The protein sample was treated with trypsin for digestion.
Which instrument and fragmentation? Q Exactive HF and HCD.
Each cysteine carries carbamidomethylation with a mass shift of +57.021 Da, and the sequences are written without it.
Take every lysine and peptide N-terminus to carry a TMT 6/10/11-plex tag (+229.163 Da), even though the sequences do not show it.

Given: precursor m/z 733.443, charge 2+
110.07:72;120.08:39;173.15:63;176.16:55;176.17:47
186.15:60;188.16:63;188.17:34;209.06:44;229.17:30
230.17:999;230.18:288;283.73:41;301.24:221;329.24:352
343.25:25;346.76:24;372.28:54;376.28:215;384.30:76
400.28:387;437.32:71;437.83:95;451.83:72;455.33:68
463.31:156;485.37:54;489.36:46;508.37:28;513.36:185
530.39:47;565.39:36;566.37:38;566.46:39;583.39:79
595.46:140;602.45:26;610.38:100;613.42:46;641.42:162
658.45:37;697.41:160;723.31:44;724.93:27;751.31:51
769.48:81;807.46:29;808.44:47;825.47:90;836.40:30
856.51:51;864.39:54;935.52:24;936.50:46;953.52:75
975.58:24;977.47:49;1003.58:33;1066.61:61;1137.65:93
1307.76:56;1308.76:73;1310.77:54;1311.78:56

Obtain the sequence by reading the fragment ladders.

At charge 2+, a precursor m/z of 733.443 gives a neutral mass of 1464.871 Da.

In the y series, reading runs from the C-terminus and begins at water plus a proton (19.018):
y1 376.28: +357.26 = K(+229.16)
y2 463.31: +87.03 = S
y3 610.38: +147.07 = F
y4 697.41: +87.03 = S
y5 825.47: +128.06 = Q
y6 953.52: +128.05 = Q
y7 1066.61: +113.09 = L/I
y8 1137.65: +71.04 = A
From the last y ion to the intact peptide (MH+): 328.23 = V with the terminal +229.16

b ions, from the N-terminus, starting at a proton (1.007):
b1 329.24: +328.23 = V with the terminal +229.16
b2 400.28: +71.04 = A
b3 513.36: +113.08 = L/I
b4 641.42: +128.06 = Q
b5 769.48: +128.06 = Q
b6 856.51: +87.03 = S
b7 1003.58: +147.07 = F
Delta (MH+ - H2O - last b): 444.29 = a gap consistent with K(+229.16) + S

So the match is VALQQSFSK, and its mass works out to 1464.871 Da. The mass differences alone cannot distinguish L from I.

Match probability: 99%
Identified fragments:
120.08 → immonium F
230.17 → tag ion
301.24 → a1
329.24 → b1
372.28 → a2
376.28 → y1
400.28 → b2
463.31 → y2
485.37 → a3
513.36 → b3
610.38 → y3
613.42 → a4
641.42 → b4
697.41 → y4
724.93 → parent-NH3^2+
769.48 → b5
807.46 → y5-H2O
808.44 → y5-NH3
825.47 → y5
856.51 → b6
935.52 → y6-H2O
936.50 → y6-NH3
953.52 → y6
975.58 → a7
1003.58 → b7
1066.61 → y7
1137.65 → y8
Probably co-isolated: SCNCLLLK [z=2] - y2 489.36, y3 602.45, b4 751.31, b5 864.39, b6 977.47